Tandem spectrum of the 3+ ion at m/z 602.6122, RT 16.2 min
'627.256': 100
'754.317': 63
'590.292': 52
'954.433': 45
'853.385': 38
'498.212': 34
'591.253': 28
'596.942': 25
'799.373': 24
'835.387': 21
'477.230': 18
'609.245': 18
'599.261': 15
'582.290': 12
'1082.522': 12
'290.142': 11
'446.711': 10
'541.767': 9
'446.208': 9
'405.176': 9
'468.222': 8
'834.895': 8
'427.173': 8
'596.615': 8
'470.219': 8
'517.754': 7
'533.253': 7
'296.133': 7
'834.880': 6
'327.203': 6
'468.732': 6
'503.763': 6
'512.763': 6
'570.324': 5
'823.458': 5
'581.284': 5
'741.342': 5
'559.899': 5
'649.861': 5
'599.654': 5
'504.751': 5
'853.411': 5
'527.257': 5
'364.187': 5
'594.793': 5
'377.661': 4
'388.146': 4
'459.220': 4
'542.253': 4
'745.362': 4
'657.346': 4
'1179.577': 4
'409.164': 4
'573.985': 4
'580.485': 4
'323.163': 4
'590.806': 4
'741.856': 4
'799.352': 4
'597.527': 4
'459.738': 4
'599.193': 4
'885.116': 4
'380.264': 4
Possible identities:
#1 HASMAEPKTVYWDRD: 0.99
PTMs: none; Chemical formula: C79H116N22O25S; Calculated monoisotopic mass: 1804.8203 Da; Explained intensity: 79%; Protein match: Beta-2-microglobulin (B2m, P01887); Protein's organism: Mus musculus; Residues the ladder does not order: R14-D15
Peak labels: y2 290.14, b3 296.13, int(PKT) 327.20, int(TVY) 364.19, y5^2 377.66, y3-NH3 388.15, y3 405.18, b4-H2O 409.16, b4 427.17, b9-H2O^2 468.22, a5 470.22, b9^2 477.23, b5 498.21, b10-H2O^2 517.75, y8-NH3^2 533.25, y8^2 541.77, y9-H2O^2 581.28, y9^2 590.29, y4 591.25, p-H2O^3 596.62, p-NH3^3 596.94, a6 599.26, b6-H2O 609.25, b6 627.26, y5 754.32, y13^2 799.37, y14^2 834.90, b8-NH3 835.39, y6 853.39, y7 954.43, y8 1082.52, y9 1179.58

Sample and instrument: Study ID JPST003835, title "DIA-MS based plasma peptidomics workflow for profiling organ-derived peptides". The specimen is from Mus musculus. Conditions of this sample: material: kidney; extract: endogenous peptide extract. Undigested sample; no protease applied. Analysis was carried out on timsTOF HT.